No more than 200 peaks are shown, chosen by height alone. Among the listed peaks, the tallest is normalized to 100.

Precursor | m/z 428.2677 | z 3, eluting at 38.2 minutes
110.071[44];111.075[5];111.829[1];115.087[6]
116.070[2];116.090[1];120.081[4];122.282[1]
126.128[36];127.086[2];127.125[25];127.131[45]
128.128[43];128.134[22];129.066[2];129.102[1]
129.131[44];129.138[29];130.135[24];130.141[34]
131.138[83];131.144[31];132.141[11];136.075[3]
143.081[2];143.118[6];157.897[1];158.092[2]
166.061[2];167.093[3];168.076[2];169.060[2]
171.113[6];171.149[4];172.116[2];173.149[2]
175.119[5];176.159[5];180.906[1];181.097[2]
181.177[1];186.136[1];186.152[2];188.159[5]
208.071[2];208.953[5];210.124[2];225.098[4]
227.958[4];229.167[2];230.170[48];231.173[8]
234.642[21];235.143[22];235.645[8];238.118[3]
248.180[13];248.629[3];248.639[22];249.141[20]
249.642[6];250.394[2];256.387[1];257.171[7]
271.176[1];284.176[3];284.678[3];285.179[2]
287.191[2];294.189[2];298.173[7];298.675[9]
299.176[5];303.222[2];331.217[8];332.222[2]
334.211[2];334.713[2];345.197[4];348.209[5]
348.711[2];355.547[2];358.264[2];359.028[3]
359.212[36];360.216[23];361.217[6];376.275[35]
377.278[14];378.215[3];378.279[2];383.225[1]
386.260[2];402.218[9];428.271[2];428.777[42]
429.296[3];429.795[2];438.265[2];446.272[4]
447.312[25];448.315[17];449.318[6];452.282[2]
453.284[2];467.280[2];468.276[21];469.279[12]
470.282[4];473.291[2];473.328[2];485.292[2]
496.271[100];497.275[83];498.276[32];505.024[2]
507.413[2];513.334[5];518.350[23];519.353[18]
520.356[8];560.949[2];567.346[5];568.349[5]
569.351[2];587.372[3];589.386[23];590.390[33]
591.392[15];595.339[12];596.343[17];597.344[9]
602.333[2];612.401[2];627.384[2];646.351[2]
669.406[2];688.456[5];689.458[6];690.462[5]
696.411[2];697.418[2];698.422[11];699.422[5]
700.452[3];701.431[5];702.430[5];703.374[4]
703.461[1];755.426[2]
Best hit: [+229.1629]-EHVVAAAK[+229.1629]
Reliability: near certain, 99%
PTMs: a TMT 6/10/11-plex tag on the N-terminus and a TMT 6/10/11-plex tag on K8; Chemical formula: C52[13C]8H101N13[15N]2O15; Theoretical neutral mass: 1281.7811 Da; Precursor mass error: +0.2 ppm; Bond coverage: 7 of 7; From protein: Eukaryotic translation initiation factor 3 subunit C (eIF3c, A1ZAX1); Taxon: Drosophila melanogaster; Order taken from the database: none
Ions assigned:
110.071  imm H
111.075  imm H iso1
115.087  int(AA-CO)
116.090  int(AA-CO) iso1
126.128  reporter ion
127.125  reporter ion
127.131  reporter ion
128.128  reporter ion
128.134  reporter ion
129.131  reporter ion
129.138  reporter ion
130.135  reporter ion
130.141  reporter ion
131.138  reporter ion
131.144  reporter ion
132.141  reporter ion iso1
143.081  int(AA)
143.118  int(VA-CO)
171.113  int(VA)
172.116  int(VA) iso1
230.170  intact tag
231.173  intact tag iso1
248.639  b2^2
298.173  b3^2
331.217  a1
332.222  a1 iso1
358.264  y1-H2O
359.212  b1
376.275  y1
377.278  y1 iso1
378.279  y1 iso2
383.225  b5^2
447.312  y2
468.276  a2
469.279  a2 iso1
470.282  a2 iso2
496.271  b2
518.350  y3
567.346  a3
589.386  y4
595.339  b3
688.456  y5

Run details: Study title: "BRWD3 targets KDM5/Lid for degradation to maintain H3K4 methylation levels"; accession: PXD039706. The sample material stems from Drosophila melanogaster. Digestion of the proteins employed trypsin. Fragment spectra were generated by HCD and measured on Orbitrap Fusion.